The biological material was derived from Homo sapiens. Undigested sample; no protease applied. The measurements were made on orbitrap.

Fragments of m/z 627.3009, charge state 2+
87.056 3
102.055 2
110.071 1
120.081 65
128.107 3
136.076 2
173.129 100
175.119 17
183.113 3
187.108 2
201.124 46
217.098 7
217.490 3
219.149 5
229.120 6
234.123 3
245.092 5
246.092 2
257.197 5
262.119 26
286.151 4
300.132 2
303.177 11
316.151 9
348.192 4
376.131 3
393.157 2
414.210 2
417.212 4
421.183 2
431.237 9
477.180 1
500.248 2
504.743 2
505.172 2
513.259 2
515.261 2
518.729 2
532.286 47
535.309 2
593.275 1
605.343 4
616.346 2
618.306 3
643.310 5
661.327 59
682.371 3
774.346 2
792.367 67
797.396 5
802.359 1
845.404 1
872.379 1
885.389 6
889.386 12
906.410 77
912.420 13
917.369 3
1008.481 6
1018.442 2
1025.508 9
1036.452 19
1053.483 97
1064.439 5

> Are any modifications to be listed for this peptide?
No modification to report.

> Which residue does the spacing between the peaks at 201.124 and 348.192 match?
For a gap of 147.068, the match is phenylalanine (F), with residue mass 147.068.

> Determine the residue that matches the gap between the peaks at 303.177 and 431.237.
A gap of 128.060 fits glutamine (Q), residue mass 128.059.

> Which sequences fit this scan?
SIFNMETQQR
Confidence in the match: near certain, 99%

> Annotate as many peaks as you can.
a_2: 173.129
y_8: 1053.483
y_7: 906.410
y_6: 792.367
immonium F: 120.081
y_5: 661.327
y_4: 532.286
b_2: 201.124
FN internal: 262.119
y_8-NH3: 1036.452
y_1: 175.119
y_7-NH3: 889.386
y_2: 303.177
y_3: 431.237
y_5-H2O: 643.310
b_3: 348.192
y_2-NH3: 286.151
FN-CO internal: 234.123
b_2-H2O: 183.113
immonium N: 87.056
y_4-NH3: 515.261
NM internal: 246.092
FNM internal: 393.157
immonium E: 102.055
y_3-NH3: 414.210
y_8-NH3++: 518.729
b_5: 593.275

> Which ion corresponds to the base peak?
The peak at m/z 173.129 is assigned to a_2, which represents the first 2 residues (SI), charge 1+, minus CO.

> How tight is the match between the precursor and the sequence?
The mass error is +0.2 ppm, as the calculated m/z is 627.3008.

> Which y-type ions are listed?
y1, y2, y3, y4, y5, y6, y7 and y8.

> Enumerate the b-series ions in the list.
b2, b3 and b5.